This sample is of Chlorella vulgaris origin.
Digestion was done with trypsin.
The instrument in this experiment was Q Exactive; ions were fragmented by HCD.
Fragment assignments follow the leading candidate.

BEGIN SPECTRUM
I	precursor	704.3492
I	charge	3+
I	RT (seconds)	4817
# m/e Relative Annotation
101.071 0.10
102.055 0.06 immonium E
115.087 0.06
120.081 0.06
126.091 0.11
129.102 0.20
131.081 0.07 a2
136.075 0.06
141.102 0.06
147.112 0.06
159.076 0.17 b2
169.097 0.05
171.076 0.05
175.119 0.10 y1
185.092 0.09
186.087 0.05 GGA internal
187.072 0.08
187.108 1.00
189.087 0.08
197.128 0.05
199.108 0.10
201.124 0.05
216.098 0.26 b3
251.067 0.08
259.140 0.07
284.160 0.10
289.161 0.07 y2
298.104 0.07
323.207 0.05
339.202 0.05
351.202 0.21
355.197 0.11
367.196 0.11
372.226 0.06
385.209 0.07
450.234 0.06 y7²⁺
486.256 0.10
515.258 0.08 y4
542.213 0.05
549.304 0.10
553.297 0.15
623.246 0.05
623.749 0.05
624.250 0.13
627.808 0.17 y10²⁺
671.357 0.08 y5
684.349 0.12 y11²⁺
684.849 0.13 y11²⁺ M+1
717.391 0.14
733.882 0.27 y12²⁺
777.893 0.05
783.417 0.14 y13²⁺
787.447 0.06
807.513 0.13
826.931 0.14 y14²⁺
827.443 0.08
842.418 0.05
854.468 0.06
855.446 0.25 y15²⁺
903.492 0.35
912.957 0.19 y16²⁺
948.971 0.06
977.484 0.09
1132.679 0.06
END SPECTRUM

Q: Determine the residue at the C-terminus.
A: That is arginine (R).

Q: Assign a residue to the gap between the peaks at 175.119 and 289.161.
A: For a gap of 114.042, the match is asparagine (N), with residue mass 114.043.

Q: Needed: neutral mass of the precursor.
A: 2110.026 Da [(m/z − 1.00728) × 3].

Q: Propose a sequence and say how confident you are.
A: {"TGGADGSVVLPEELDRPENR": "99%"}

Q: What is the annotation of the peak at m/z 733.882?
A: The peak at m/z 733.882 belongs to y12²⁺, i.e. the last 12 residues (VLPEELDRPENR), charge 2+.

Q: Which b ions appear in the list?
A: b2 and b3.

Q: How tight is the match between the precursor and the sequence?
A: The m/z calculates to 704.3503, so the error is -1.6 ppm.

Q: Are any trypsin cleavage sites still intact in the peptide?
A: There are none.